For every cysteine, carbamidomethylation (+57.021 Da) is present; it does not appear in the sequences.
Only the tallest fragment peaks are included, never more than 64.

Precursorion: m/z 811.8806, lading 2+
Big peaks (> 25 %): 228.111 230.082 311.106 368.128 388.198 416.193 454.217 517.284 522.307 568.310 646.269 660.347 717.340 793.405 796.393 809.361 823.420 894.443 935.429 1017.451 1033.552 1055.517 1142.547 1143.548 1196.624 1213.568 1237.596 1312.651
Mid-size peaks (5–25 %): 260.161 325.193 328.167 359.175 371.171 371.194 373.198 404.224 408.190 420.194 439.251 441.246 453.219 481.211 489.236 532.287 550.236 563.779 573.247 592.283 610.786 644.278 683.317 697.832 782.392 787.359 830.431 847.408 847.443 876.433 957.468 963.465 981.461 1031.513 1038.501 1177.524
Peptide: YM[Oxidation]GISPYGTDAYLR
Est. probability: 90%
Modified residues: oxidation on M2; Monoisotopic mass: 1621.7446 Da; Matched intensity: 18%; Bond coverage: 5 of 13; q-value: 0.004; Precursor neutral mass: 1621.747 Da; Stretches of unproven order: Y1-M2, P6-D10, A11-R14
Fragment assignments:
311.106: b2
368.128: b3
453.219: a4
481.211: b4
522.307: y4
550.236: b5-H2O
1055.517: y9
1142.547: y10
1143.548: y10 isotope
1312.651: y12

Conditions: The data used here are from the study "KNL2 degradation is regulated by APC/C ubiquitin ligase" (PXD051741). This one is from Arabidopsis thaliana. The sample: extract: IgG bead affinity purification, in-gel tryptic digest. The proteins had been digested by trypsin. Note that the instrument was maXis.